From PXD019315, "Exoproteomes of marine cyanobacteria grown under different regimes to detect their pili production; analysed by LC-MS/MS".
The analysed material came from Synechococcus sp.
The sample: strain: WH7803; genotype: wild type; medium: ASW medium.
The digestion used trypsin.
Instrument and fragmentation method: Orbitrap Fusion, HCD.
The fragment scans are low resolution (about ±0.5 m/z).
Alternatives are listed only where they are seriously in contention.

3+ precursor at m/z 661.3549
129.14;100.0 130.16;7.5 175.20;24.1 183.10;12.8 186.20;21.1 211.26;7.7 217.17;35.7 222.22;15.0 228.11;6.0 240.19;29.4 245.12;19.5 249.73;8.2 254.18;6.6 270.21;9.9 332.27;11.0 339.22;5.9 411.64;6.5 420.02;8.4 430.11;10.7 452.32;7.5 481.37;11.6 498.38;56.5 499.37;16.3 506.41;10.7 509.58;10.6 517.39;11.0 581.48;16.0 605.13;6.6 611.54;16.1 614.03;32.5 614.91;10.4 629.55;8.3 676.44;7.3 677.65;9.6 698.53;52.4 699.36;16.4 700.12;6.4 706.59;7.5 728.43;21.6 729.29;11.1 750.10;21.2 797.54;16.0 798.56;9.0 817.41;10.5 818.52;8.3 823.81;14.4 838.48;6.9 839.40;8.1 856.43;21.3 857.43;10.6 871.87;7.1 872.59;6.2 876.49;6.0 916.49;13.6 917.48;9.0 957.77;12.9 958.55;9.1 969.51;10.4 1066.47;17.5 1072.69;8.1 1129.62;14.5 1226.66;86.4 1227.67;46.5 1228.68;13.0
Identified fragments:
mz,ion
1226.66,y11
498.38,y4
698.53,y6
1227.67,y11+i
614.03,y11^2
240.19,b2
175.20,y1
728.43,a7
750.10,y14^2
699.36,y6+i
499.37,y4+i
611.54,y5
797.54,y7
222.22,b2-H2O
1129.62,y10
823.81,y15^2
481.37,y4-NH3
270.21,y2-H2O
798.56,y7+i
249.73,y4^2
1072.69,y9
706.59,y13^2
871.87,y16^2
Possible identities:
1) [-17.0265]-QKPFSGKPGDC[+57.0215]VSLPLLR, probability 99%
Molecular formula: C89H144N24O25S; Calculated mass: 1981.0455 Da; Precursor error: -1.3 ppm; Backbone bonds with an ion: 12 of 17; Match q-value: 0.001; Measured neutral mass: 1981.043 Da; Order taken from the database: Q1-K2, G6-K7, D10-C11, P15-L17